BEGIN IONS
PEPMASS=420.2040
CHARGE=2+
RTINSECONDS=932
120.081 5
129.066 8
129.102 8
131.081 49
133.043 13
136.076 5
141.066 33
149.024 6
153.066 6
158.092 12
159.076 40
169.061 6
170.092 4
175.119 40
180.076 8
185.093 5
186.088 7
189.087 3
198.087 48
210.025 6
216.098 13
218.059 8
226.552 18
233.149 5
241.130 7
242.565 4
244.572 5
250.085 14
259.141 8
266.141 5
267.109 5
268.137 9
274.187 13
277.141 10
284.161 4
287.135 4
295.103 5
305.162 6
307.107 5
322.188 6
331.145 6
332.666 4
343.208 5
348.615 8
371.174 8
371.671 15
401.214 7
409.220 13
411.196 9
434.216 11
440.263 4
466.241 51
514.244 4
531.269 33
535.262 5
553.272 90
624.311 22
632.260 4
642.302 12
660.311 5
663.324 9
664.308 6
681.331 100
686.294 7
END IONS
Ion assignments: y_1 +R 175.12; y_4 +FGS 466.24; y_5 +S 553.27; y_5++ 277.14; y_6 +A 624.31; y_7 +G 681.33; b_2 +SA 159.08; b_3 +G 216.10; b_4 +A 287.14; y_1-NH3 158.09; y_5-H2O 535.26; y_5-H2O++ 268.14; y_7-H2O 663.32; y_7-NH3 664.31; b_2-H2O 141.07; b_3-H2O 198.09; a_2 131.08; a_4 259.14; precursor-H2O++ 411.20; AG internal 129.07; imm F 120.08
Best match: SAGASFGSR (95%)
PTMs: none; Formula: C34H54N12O13; Neutral mass: 838.393 Da; Order not fixed by the main ion series: S1-A2, F6-S8

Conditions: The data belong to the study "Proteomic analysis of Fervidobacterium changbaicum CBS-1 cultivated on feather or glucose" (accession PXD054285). Source species: Fervidobacterium changbaicum. Experimental condition: strain: CBS-1; genome: CP026721. Digestion of the proteins employed trypsin. Acquisition was done on Orbitrap Exploris 480.